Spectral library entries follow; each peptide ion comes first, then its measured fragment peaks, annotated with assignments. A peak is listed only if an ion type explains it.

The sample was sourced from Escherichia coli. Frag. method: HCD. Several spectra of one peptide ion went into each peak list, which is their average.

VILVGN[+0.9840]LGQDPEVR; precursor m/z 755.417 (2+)
129.102   31% int VG-CO
157.097   4% int VG
171.113   4% int LG
175.119   26% y1+
185.165   71% a2+
199.181   5% int IL-CO
213.160   100% b2+
227.176   7% int IL
270.181   7% int LVG
274.188   16% y2+
301.115   5% int GQD
326.244   52% b3+
483.257   5% y4-NH3+
500.284   85% y4+
543.265   6% y10++
615.310   9% y5+
743.367   6% y6+
800.390   43% y7+
913.474   26% y8+
1028.504   19% y9+
1085.526   72% y10+
1184.594   27% y11+
1297.679   17% y12+
Estimated confidence: 99%

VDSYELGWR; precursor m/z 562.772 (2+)
86.097   98% Imm-L/I
102.055   8% Imm-E
136.076   53% Imm-Y
143.118   14% int LG-CO
158.092   9% y1-NH3+
159.092   12% Imm-W
171.113   7% int LG
175.119   52% y1+
187.108   65% a2+
203.066   9% int DS
215.103   85% b2+
215.139   8% int EL-CO
223.108   43% int SY-CO
233.094   8% int SY-H2O
243.134   4% int EL
244.108   9% int GW
251.102   14% int SY
265.118   5% int YE-CO
284.124   18% b3-H2O+
293.113   10% int YE
302.135   19% b3+
344.172   10% y2-NH3+
361.198   9% y2+
380.146   11% int SYE
401.192   11% y3-NH3+
418.220   54% y3+
495.171   7% int DSYE
514.278   7% y4-NH3+
531.304   74% y4+
642.336   11% y5-H2O+
660.347   75% y5+
823.410   33% y6+
910.442   100% y7+
1007.458   12% y8-H2O+
1025.469   56% y8+
Estimated confidence: 99%

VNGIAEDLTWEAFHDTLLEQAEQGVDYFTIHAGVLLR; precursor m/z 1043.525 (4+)
110.072   11% Imm-H
120.081   9% Imm-F
136.076   9% Imm-Y
143.118   9% int GI-CO
159.092   9% Imm-W
171.113   12% int GI
172.072   24% int NG
175.119   21% y1+
197.093   14% b2-NH3+
200.103   14% int QA
214.119   43% b2+
253.130   13% b3-H2O+
271.141   100% b3+
288.204   8% y2+
316.114   15% int AED
356.194   9% int NGIA
356.230   20% a4+
383.241   18% y7++
384.225   11% b4+
401.288   12% y3+
557.378   31% y5+
628.416   40% y6+
645.371   17% y11++
645.875   17% y11++ isotope
702.888   10% y12++
703.387   11% y12++ isotope
765.474   61% y7+
780.930   18% y14++
836.451   13% y15-NH3++
878.560   22% y8+
909.476   9% y16++
979.607   40% y9+
1126.675   32% y10+
1196.603   9% y31+++
1263.287   9% y33+++
1289.746   22% y11+
1363.205   13% y24++
1404.765   38% y12+
1560.856   32% y14+
Estimated confidence: 99%

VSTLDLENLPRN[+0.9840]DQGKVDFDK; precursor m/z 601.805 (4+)
187.108   39% b2+
262.141   13% y2+
270.145   30% y7+++
330.167   25% int TLD
409.209   30% y3+
524.235   18% y4+
623.302   18% y5+
630.316   16% y16+++
668.661   33% y17+++
710.341   100% y12++
766.885   30% y13++
823.909   73% y14++
879.927   25% y15-NH3++
888.439   92% y15++
936.474   16% y8+
944.972   53% y16++
993.478   20% y17-H2O++
1051.506   20% y9+
1059.030   28% y18++
Estimated confidence: 98%